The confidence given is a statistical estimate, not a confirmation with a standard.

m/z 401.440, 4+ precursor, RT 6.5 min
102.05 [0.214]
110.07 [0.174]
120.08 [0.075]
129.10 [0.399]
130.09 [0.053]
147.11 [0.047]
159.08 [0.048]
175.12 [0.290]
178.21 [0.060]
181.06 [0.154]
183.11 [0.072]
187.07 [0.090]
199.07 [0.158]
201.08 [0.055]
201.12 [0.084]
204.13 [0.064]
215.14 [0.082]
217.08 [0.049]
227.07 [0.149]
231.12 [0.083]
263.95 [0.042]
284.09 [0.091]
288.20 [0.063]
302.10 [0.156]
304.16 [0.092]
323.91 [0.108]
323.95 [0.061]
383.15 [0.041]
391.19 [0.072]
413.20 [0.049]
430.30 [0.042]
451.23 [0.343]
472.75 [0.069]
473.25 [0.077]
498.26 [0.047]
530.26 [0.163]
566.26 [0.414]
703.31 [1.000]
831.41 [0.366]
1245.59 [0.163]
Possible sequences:
1. IEDGEDLKHDFER [0.99]
Modified residues: none; Chemical formula: C68H103N19O26; Theoretical neutral mass: 1601.7322 Da; Intensity explained: 67%; Order not fixed by the main ion series: I1-D3, G4-E5
Peak labels:
102.05 [0.214] (imm E)
110.07 [0.174] (imm H)
120.08 [0.075] (imm F)
129.10 [0.399] (unassigned)
130.09 [0.053] (unassigned)
147.11 [0.047] (unassigned)
159.08 [0.048] (GE-28 internal)
175.12 [0.290] (y1)
178.21 [0.060] (unassigned)
181.06 [0.154] (unassigned)
183.11 [0.072] (unassigned)
187.07 [0.090] (GE internal)
199.07 [0.158] (unassigned)
201.08 [0.055] (unassigned)
201.12 [0.084] (unassigned)
204.13 [0.064] (unassigned)
215.14 [0.082] (a2)
217.08 [0.049] (unassigned)
227.07 [0.149] (unassigned)
231.12 [0.083] (unassigned)
263.95 [0.042] (unassigned)
284.09 [0.091] (EDG-18 internal)
288.20 [0.063] (unassigned)
302.10 [0.156] (EDG internal)
304.16 [0.092] (y2)
323.91 [0.108] (unassigned)
323.95 [0.061] (unassigned)
383.15 [0.041] (unassigned)
391.19 [0.072] (unassigned)
413.20 [0.049] (unassigned)
430.30 [0.042] (unassigned)
451.23 [0.343] (y3)
472.75 [0.069] (y7^2)
473.25 [0.077] (y7^2 13C)
498.26 [0.047] (unassigned)
530.26 [0.163] (y8^2)
566.26 [0.414] (y4)
703.31 [1.000] (y5)
831.41 [0.366] (y6)
1245.59 [0.163] (y10)

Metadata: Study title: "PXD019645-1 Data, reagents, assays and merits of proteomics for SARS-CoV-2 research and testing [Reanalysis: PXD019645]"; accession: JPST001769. Digestion of the proteins employed trypsin. Which instrument? Orbitrap Fusion Lumos.